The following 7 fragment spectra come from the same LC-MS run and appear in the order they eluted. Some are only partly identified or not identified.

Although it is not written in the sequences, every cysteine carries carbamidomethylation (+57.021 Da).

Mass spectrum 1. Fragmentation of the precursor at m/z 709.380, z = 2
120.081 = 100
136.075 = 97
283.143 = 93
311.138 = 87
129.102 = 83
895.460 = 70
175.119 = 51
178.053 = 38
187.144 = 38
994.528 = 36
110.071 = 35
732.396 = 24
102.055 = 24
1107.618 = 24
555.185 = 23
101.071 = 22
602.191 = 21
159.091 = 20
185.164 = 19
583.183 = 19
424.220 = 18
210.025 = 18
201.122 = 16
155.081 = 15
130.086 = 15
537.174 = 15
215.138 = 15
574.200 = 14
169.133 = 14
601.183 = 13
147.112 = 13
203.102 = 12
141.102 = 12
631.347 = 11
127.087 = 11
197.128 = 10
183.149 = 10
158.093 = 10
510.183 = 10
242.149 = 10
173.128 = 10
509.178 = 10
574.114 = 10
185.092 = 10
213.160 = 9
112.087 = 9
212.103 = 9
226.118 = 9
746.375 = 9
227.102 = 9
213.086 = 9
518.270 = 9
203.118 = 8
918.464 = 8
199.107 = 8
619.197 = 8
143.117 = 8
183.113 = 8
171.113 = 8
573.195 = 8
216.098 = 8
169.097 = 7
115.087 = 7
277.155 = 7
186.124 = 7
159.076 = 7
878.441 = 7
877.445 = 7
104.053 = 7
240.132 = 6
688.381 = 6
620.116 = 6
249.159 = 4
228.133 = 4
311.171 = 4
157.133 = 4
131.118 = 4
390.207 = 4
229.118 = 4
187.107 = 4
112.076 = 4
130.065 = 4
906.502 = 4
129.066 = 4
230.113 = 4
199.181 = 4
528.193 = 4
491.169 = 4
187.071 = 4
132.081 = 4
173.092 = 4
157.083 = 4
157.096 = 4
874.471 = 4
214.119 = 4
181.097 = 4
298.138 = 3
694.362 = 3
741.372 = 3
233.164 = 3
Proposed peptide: FYLVYTIQTNR (confident, 99%)
Intensity explained: 52%
Bond coverage: 8 of 10
Organism: Homo sapiens
Explained peaks:
101.071  imm. Q
112.087  imm. R-NH3
120.081  imm. F
136.075  imm. Y
158.093  y1-NH3
175.119  y1
185.164  internal LV-CO
187.144  internal TI-CO
197.128  internal TI-H2O
212.103  internal QT-H2O
213.160  internal LV
215.138  internal TI
216.098  internal TN
230.113  internal QT
242.149  internal IQ
249.159  internal YL-CO
277.155  internal YL
283.143  a2
311.138  b2
390.207  y3
424.220  b3
518.270  y4
631.347  y5
732.396  y6
877.445  y7-H2O
878.441  y7-NH3
895.460  y7
994.528  y8
1107.618  y9

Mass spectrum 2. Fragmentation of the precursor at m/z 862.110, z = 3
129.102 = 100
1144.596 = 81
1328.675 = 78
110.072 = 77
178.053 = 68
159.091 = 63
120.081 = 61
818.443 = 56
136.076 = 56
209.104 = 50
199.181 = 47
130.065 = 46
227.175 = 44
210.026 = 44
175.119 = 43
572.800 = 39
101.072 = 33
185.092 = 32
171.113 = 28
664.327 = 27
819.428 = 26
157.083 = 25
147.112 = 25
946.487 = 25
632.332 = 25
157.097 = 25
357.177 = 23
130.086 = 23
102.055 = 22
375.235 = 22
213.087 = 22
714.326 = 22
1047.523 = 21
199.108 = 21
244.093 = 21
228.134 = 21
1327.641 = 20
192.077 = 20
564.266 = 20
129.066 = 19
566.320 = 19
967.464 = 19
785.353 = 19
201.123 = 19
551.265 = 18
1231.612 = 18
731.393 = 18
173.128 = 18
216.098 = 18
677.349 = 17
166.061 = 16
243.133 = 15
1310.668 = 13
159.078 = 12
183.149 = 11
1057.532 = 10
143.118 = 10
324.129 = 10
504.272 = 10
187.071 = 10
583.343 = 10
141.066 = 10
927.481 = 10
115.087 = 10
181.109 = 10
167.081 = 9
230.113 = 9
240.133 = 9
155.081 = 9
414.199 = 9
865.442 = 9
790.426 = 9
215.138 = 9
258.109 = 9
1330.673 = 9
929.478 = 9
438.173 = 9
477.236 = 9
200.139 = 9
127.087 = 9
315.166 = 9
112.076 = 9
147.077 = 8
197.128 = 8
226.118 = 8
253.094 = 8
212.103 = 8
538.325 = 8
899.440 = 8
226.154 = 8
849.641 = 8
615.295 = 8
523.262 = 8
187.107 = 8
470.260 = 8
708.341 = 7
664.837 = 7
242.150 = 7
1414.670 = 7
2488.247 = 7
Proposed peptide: ILLENLGEASSQ(deam)PSPTQSVQETVR (leaning, 75%); or ILLENLGEASSQPSPTQSVQETVR isolated at M+1 (doubtful, 15%); or ILLEN(deam)LGEASSQPSPTQSVQETVR (doubtful, 10%)
Organism: Homo sapiens
Explained peaks (top candidate):
101.072  imm. Q
102.055  imm. E
175.119  y1
199.181  a2
227.175  b2
258.109  internal GEA
315.166  internal QSV
357.177  internal LEN
375.235  y3
414.199  internal ENLG
470.260  internal LLEN
504.272  y4
566.320  b5-NH3
572.800  y10^2+
583.343  b5
632.332  y5
664.837  y12^2+
731.393  y6
818.443  y7
929.478  y8-NH3
946.487  y8
1047.523  y9
1144.596  y10
1231.612  y11
1310.668  y12-H2O
1328.675  y12

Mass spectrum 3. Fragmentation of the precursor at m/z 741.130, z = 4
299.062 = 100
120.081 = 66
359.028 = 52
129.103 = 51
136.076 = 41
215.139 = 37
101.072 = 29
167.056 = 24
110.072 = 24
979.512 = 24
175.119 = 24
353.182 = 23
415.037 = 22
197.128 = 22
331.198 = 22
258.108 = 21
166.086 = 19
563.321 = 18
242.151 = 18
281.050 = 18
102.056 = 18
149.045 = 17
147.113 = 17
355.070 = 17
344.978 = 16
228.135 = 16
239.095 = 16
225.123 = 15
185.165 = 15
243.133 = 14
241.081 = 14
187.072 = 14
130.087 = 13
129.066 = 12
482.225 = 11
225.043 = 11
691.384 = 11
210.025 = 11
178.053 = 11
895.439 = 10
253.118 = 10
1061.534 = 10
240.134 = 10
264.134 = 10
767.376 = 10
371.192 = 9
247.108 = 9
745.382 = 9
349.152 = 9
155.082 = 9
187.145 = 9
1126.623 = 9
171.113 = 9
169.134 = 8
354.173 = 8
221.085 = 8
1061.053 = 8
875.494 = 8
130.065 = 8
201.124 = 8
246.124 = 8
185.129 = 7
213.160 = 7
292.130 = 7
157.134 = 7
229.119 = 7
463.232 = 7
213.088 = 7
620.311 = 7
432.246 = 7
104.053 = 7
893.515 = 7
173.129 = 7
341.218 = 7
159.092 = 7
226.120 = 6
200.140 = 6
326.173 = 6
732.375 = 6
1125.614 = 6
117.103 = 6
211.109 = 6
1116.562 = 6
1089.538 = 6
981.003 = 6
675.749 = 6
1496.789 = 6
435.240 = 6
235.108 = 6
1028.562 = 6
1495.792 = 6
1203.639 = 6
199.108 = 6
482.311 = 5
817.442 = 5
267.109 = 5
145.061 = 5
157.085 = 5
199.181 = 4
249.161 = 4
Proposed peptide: ELQELVQ(deam)YPVEHPDKFLKFGMTPSK (leaning, 70%); or ELQELVQYPVEHPDKFLKFGMTPSK isolated at M+1 (doubtful, 20%)
Deamidation and a 13C precursor both add about 1 Da.
Organism: Homo sapiens
Explained peaks (top candidate):
101.072  imm. Q
102.056  a1
104.053  imm. M
110.072  imm. H
120.081  imm. F
129.103  y1-H2O
130.087  y1-NH3
136.076  imm. Y
147.113  y1
215.139  a2
225.123  b2-H2O
243.133  b2
326.173  internal PVE
331.198  y3
353.182  b3-H2O
371.192  b3
432.246  y4
463.232  internal PVEH
482.225  b4-H2O
620.311  y6
732.375  b18^3+
767.376  y7
895.439  b15-NH3^2+
979.512  y17^2+
1061.053  y18^2+
1116.562  y19-H2O^2+
1495.792  y13
1496.789  y13 isotope

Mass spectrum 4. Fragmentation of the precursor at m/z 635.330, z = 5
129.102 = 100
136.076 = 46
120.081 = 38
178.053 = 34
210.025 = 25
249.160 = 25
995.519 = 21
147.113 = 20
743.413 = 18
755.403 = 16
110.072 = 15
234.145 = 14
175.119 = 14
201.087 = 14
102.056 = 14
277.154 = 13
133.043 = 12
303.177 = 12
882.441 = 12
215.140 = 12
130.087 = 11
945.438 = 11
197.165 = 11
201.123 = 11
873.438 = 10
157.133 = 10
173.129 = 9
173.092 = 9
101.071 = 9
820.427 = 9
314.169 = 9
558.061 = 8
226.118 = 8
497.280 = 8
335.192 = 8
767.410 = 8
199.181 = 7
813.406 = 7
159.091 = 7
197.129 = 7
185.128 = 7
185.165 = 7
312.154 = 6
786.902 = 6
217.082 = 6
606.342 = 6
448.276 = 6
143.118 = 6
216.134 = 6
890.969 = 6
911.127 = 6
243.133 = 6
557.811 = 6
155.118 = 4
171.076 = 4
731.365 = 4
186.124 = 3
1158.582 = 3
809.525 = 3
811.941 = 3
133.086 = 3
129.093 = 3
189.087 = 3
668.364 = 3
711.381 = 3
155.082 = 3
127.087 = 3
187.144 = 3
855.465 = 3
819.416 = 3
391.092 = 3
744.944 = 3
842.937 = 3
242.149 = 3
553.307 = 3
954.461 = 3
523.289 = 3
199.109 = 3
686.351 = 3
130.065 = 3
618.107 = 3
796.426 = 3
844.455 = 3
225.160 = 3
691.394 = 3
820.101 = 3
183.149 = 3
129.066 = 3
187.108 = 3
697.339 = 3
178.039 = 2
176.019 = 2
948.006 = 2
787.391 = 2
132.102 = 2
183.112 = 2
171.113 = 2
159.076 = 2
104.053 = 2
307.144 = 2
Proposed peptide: KIAELCDDPKERDDILRSLGEISALTSK (fairly confident, 90%)
Intensity explained: 29%
Bond coverage: 11 of 27
Organism: Homo sapiens
Explained peaks:
102.056  imm. E
129.102  y1-H2O
130.087  y1-NH3
133.043  imm. C(cam)
147.113  y1
216.134  y2-H2O
225.160  b2-NH3
234.145  y2
335.192  y3
448.276  y4
553.307  y11^2+
606.342  y6
668.364  y18^3+
743.413  y20^3+
820.101  y22^3+
873.438  y23^3+
911.127  y24^3+
945.438  b8

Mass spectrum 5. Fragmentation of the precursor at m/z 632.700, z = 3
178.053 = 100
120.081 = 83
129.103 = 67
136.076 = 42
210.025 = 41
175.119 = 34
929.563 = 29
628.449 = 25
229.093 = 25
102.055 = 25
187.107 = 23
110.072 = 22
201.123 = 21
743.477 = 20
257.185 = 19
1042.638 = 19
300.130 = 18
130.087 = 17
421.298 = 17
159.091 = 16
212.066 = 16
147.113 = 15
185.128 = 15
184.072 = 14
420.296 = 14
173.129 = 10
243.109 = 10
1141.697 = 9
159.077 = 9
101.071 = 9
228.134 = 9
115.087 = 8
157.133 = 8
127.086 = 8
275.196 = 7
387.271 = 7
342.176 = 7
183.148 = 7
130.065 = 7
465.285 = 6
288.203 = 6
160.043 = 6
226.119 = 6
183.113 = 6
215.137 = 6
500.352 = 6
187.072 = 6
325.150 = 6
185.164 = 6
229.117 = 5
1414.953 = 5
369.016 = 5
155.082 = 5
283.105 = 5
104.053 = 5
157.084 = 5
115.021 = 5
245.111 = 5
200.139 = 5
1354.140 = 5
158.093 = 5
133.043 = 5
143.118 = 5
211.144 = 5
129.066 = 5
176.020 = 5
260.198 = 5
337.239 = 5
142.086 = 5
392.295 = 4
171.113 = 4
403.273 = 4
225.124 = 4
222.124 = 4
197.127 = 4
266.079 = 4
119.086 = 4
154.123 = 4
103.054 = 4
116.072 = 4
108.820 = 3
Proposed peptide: NNALNQVVLWDKIVLR isolated at M+1 (fairly confident, 85%); or other (doubtful, 15%)
Intensity explained: 25%
Bond coverage: 11 of 15
Organism: Homo sapiens
Explained peaks:
101.071  imm. Q
158.093  y1-NH3
159.091  imm. W
175.119  y1
212.066  b2-NH3
229.093  b2
283.105  b3-NH3
288.203  y2
300.130  b3
342.176  internal NQV
387.271  y3
465.285  y7^2+
500.352  y4
628.449  y5
743.477  y6
929.563  y7
1042.638  y8
1141.697  y9

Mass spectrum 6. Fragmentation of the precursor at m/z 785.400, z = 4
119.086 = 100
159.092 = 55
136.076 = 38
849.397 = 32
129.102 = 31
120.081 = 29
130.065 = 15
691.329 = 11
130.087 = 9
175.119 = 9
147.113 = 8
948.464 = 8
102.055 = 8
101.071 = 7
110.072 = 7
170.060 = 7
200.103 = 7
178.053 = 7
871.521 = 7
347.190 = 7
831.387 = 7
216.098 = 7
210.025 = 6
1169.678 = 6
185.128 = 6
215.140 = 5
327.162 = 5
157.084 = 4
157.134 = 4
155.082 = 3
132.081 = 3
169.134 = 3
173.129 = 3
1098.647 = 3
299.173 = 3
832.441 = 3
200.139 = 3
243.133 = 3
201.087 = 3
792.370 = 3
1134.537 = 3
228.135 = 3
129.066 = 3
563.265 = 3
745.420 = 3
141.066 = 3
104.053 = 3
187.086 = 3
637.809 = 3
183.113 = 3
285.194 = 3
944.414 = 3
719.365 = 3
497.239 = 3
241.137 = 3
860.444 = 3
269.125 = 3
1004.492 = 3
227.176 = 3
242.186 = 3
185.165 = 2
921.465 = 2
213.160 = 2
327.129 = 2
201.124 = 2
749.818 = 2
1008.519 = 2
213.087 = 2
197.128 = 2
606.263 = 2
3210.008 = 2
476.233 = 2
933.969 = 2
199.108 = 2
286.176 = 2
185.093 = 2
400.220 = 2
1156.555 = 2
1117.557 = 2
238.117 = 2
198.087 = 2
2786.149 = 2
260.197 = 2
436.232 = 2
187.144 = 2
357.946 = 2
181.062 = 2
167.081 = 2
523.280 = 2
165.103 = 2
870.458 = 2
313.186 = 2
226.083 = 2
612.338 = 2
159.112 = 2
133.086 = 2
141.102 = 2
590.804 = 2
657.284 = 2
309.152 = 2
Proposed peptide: AGALNSNDAFVLKTPSAAYLWVGTGASEAEK (fairly confident, 90%)
Intensity explained: 55%
Bond coverage: 12 of 30
Organism: Homo sapiens
Explained peaks:
101.071  a2
102.055  imm. E
120.081  imm. F
129.066  b2
129.102  y1-H2O
130.065  y2-NH3^2+
130.087  y1-NH3
136.076  imm. Y
147.113  y1
157.134  internal AL-CO
159.092  imm. W
167.081  internal PS-H2O
185.093  internal PS
185.128  internal AL
185.165  internal VL-CO
198.087  internal GTG-H2O
199.108  internal TP
200.103  b3
200.139  internal LN-CO
201.087  internal EA
213.160  internal VL
216.098  internal GTG
228.135  internal LN
242.186  internal LK
285.194  a4
299.173  internal ALN
313.186  b4
347.190  y3
476.233  y4
497.239  b6-NH3
563.265  y5
691.329  y7
792.370  y8
831.387  y9-H2O
849.397  y9
944.414  b10-NH3
948.464  y10
1134.537  y11
1156.555  b12-NH3

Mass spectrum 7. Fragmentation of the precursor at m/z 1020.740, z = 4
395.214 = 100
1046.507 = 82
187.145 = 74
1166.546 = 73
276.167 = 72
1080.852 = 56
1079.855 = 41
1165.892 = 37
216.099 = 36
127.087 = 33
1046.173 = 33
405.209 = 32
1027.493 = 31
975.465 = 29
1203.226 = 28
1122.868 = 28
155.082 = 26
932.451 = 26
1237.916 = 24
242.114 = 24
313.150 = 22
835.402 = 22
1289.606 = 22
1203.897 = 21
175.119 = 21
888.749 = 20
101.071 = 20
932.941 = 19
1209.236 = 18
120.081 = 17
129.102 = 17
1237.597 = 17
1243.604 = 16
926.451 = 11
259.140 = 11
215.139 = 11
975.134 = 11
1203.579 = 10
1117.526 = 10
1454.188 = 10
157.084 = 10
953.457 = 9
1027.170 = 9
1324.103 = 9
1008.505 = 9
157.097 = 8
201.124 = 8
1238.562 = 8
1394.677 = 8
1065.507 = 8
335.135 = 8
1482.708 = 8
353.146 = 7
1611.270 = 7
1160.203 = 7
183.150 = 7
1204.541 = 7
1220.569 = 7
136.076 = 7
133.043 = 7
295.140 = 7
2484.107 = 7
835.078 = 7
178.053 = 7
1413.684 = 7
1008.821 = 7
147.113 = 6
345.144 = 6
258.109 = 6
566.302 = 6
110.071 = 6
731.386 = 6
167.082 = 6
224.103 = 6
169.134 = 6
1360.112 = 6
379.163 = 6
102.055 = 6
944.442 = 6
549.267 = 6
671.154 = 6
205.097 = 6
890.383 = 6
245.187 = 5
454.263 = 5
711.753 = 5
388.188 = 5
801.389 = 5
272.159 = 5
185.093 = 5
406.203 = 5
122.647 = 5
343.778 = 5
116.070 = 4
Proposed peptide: TLGPSQEETGGVFLCPWRAEGGQCPSLLFDLRDETR isolated at M+1 (fairly confident, 90%)
Intensity explained: 54%
Bond coverage: 17 of 35
Organism: Homo sapiens
Explained peaks:
101.071  imm. Q
102.055  imm. E
120.081  imm. F
133.043  imm. C(cam)
175.119  y1
187.145  a2
215.139  b2
216.099  internal TGG
224.103  internal GPS-H2O
242.114  internal GPS
258.109  internal AEG
259.140  y2-NH3
272.159  b3
276.167  y2
295.140  internal PSQ-H2O
313.150  internal PSQ
388.188  y3-NH3
395.214  y6^2+
405.209  y3
566.302  b6-H2O
731.386  y12^2+
835.078  y21^3+
932.451  y16^2+
975.134  y24^3+
975.465  y24^3+ isotope
1027.170  y26^3+
1046.173  y27^3+
1046.507  y27^3+ isotope
1079.855  y28^3+
1122.868  y29^3+
1165.892  y30^3+
1203.579  y20^2+
1220.569  b23-H2O^2+
1237.597  y32^3+
1243.604  y21-NH3^2+

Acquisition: The sample analysed here came from Homo sapiens. Sample details: material: peripheral blood mononuclear cells; treatment: untreated control; extract: cytoplasmic proteins; method: LC-MS/MS, Q Exactive. The sample was digested using trypsin. MS/MS fragmentation: HCD.